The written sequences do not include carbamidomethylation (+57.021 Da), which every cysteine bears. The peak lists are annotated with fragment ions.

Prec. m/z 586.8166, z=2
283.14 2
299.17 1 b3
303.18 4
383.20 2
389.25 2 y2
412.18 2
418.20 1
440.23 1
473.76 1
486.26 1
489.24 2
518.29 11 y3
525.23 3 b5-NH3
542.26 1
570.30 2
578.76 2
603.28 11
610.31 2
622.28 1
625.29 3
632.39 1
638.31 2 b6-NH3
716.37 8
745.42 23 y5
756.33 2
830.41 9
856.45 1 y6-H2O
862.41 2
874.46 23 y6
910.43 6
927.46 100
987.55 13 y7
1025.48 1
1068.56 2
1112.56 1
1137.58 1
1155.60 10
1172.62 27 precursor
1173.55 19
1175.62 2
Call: ANLENLEK[hydroxyisobutyryl]R, 90%
Modifications: hydroxyisobutyrylation on K8 | Elemental formula: C49H85N15O18 | Precursor error: -0.9 ppm | Intensity explained: 34% | Backbone bonds with an ion: 5 of 8 | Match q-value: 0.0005 | From protein: V-type proton ATPase subunit C 2 (Atp6v1c2, Q99L60) | Organism: Mus musculus | Observed mass: 1171.619 Da

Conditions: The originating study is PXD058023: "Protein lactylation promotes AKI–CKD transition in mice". Species sampled: Mus musculus. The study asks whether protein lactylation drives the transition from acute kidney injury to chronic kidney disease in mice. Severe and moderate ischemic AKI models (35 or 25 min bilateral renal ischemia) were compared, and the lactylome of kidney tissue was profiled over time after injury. Conditions of this sample: material: kidney. Proteins were cut into peptides with trypsin. The spectra were recorded on timsTOF Pro. Fragments with a clear isotope pattern were recalculated as singly charged ions.